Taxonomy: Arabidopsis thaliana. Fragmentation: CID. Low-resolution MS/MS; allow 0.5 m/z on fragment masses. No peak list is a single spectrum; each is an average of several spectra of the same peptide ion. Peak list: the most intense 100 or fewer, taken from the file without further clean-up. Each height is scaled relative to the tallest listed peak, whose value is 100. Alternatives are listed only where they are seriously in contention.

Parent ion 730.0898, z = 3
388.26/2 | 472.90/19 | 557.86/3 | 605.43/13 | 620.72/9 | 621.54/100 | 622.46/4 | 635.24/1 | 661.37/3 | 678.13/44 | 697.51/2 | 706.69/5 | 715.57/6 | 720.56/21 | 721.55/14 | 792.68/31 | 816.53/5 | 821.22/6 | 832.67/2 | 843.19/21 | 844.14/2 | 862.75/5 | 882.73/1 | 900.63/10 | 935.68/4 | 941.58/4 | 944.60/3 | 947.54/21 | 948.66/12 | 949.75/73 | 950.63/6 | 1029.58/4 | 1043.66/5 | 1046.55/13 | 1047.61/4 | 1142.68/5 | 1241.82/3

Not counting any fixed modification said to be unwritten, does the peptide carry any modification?
Yes, the peptide bears an iTRAQ 4-plex tag on the N-terminus, an iTRAQ 4-plex tag on K1 and an iTRAQ 4-plex tag on K17.

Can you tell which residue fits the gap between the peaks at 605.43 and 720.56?
The step is 115.13; aspartate (D) has residue mass 115.03 and matches it.

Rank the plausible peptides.
[+144.1021]-K[+144.1021]DSPLDVVVINDTGGVK[+144.1021]
Match confidence: 99%

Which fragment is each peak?
| m/z | ion |
|---|---|
| 621.54 | b9²⁺ |
| 949.75 | b16²⁺ |
| 678.13 | b10²⁺ |
| 792.68 | b12²⁺ |
| 843.19 | b13²⁺ |
| 947.54 | y8 |
| 720.56 | y6 |
| 472.90 | b6²⁺ |
| 1046.55 | y9 |
| 605.43 | y5 |
| 948.66 | y8 isotope |
| 1142.68 | b8 |
| 816.53 | y7-H2O |
| 1043.66 | b7 |
| 1047.61 | y9 isotope |
| 1029.58 | y9-NH3 |
| 1241.82 | b9 |
| 944.60 | b6 |